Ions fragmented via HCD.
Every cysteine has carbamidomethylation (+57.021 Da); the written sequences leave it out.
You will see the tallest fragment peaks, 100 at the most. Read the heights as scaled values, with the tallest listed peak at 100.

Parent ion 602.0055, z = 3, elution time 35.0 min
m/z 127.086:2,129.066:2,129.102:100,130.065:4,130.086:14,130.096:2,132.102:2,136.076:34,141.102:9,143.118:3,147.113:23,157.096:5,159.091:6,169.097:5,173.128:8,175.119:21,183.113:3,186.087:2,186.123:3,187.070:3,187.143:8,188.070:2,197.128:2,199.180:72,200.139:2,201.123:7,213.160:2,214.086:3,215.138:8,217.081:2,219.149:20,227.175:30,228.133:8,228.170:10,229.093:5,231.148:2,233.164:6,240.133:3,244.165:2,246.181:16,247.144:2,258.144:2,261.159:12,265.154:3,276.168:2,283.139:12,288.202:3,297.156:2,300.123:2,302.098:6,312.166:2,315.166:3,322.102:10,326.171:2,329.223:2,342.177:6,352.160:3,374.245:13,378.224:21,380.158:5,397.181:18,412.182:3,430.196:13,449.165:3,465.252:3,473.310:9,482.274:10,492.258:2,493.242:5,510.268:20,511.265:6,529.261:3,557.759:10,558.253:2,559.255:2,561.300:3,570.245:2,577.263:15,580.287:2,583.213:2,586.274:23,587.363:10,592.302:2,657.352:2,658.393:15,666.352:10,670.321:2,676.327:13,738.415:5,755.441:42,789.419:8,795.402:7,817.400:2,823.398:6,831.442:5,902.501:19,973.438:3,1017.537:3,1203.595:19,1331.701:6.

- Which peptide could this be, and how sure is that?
  1) ILFVKGEDFPANNIVK | 99%

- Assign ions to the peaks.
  {"y1-18": 129.102, "y1-17": 130.086, "y1": 147.113, "a2": 199.180, "b2": 227.175, "y2-18": 228.170, "y2": 246.181, "int PAN": 283.139, "int KGE-18": 297.156, "int GED": 302.098, "int KGE": 315.166, "int NNI": 342.177, "b3": 374.245, "y7(2+)": 378.224, "int PANN": 397.181, "int KGED": 430.196, "int GEDF": 449.165, "b4": 473.310, "int PANNI": 510.268, "b12-18(2+)": 657.352, "y6": 658.393, "b12(2+)": 666.352, "y7-17": 738.415, "y7": 755.441, "y14(2+)": 789.419, "b8": 902.501, "y9": 1017.537, "y11": 1203.595, "b12": 1331.701}

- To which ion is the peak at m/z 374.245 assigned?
  Ion b3 is the peak at m/z 374.245: the first 3 residues (ILF), charge 1+.

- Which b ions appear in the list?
  b2, b3, b4, b8 and b12.

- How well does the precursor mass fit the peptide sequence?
  The calculated m/z comes out at 602.0050, for an error of +0.9 ppm.

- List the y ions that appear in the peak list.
  y1, y2, y6, y7, y9, y11 and y14.